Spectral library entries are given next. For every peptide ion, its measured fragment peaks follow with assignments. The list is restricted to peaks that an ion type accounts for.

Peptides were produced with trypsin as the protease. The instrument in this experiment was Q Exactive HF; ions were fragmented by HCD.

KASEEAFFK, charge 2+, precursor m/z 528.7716
182.129 <6.9> b2-H2O
183.113 <12.0> b2-NH3
200.139 <9.3> b2
276.171 <9.0> y2-H2O
287.170 <5.6> b3
294.181 <38.5> y2
417.161 <10.9> int. ASEE
441.250 <14.9> y3
512.286 <13.9> y4
519.765 <9.0> prec-H2O 2+
520.259 <38.4> prec-NH3 2+
599.266 <6.4> b6-NH3
616.292 <10.3> b6
641.329 <9.5> y5
735.364 <8.2> a7
763.362 <25.7> b7
770.372 <10.1> y6
839.390 <7.2> y7-H2O
857.405 <80.0> y7
910.434 <19.3> b8
928.440 <100.0> y8
Reliability: secure, 99%

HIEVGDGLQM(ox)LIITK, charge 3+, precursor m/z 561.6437
173.055 <8.1> int. GD
215.139 <5.0> int. IT
223.155 <17.6> a2
227.175 <4.6> int. LI
230.077 <4.8> int. GDG
230.150 <7.8> y2-H2O
233.131 <3.9> int. M(ox)L-CO
240.134 <5.0> b4 2+
242.150 <3.8> int. LQ
248.161 <52.8> y2
251.150 <28.5> b2
261.126 <5.9> int. M(ox)L
276.101 <3.7> int. QM(ox)
326.158 <3.6> b6 2+
361.244 <43.6> y3
362.181 <8.8> b3-H2O
374.210 <10.4> int. M(ox)LI
380.193 <13.3> b3
411.211 <5.8> b8 2+
422.751 <7.1> y7-H2O 2+
431.758 <4.2> y7 2+
466.236 <4.5> b9-H2O 2+
474.329 <22.6> y4
475.240 <3.4> b9 2+
479.261 <24.6> b4
487.294 <3.3> int. M(ox)LII
502.270 <5.4> int. LQM(ox)L
536.284 <14.1> b5
539.752 <4.9> b10-H2O 2+
548.759 <16.2> b10 2+
587.413 <23.4> y5
633.297 <7.2> b6-H2O
651.308 <9.2> b6
670.451 <14.3> y6-CH4SO
680.335 <7.1> a7
690.318 <8.2> b7-H2O
708.331 <100.0> b7
734.449 <37.3> y6
793.419 <8.2> a8
798.512 <17.3> y7-CH4SO
803.401 <5.9> b8-H2O
821.415 <25.1> b8
844.494 <5.9> y7-H2O
845.482 <25.7> y7-NH3
862.508 <32.2> y7
949.474 <11.6> b9
1096.509 <5.0> b10
1209.592 <4.5> b11
Reliability: secure, 99%